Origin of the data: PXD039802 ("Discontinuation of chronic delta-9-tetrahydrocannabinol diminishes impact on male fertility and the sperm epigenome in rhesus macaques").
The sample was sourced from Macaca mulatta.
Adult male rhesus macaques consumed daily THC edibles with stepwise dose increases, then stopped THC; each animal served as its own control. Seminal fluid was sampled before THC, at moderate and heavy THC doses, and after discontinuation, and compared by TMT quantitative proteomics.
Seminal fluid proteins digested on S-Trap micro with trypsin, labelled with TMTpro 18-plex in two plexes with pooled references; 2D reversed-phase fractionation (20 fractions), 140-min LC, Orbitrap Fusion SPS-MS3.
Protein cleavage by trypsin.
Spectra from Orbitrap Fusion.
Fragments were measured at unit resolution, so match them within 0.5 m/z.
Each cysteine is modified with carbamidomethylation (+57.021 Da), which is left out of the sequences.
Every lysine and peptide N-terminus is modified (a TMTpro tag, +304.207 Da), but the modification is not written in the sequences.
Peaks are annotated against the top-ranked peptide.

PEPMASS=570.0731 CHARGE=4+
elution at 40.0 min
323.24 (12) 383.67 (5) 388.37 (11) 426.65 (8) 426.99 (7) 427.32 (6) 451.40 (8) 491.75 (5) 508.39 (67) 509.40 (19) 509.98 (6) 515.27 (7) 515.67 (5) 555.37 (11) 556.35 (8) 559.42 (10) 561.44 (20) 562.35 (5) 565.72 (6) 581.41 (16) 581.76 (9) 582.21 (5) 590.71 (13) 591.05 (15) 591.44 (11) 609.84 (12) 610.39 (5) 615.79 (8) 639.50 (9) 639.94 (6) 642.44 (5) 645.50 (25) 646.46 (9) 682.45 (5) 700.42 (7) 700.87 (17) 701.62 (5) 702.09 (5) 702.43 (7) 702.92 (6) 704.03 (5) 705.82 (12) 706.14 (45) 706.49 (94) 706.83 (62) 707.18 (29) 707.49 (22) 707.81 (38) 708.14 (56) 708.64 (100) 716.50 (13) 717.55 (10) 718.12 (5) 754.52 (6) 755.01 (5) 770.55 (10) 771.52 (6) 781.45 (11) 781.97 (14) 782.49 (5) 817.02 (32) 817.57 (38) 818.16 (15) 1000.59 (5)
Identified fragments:
323.24	y3(2+)
451.40	y1
508.39	y2
509.40	y2 iso1
555.37	b2
609.84	b11(3+)
639.50	y6(2+)
642.44	b3
645.50	y3
646.46	y3 iso1
716.50	y4
754.52	y8(2+)
770.55	b4
771.52	b4 iso1
781.45	b8(2+)
817.02	b9(2+)
1000.59	b6
Peptide matches:
  SYSQTEEKAHGK, very strong, 99%
Backbone bonds with an ion: 8 of 11
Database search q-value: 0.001
Protein: Semenogelin II (A0A5F8AN13)
Taxon: Macaca mulatta
Observed mass: 2276.263 Da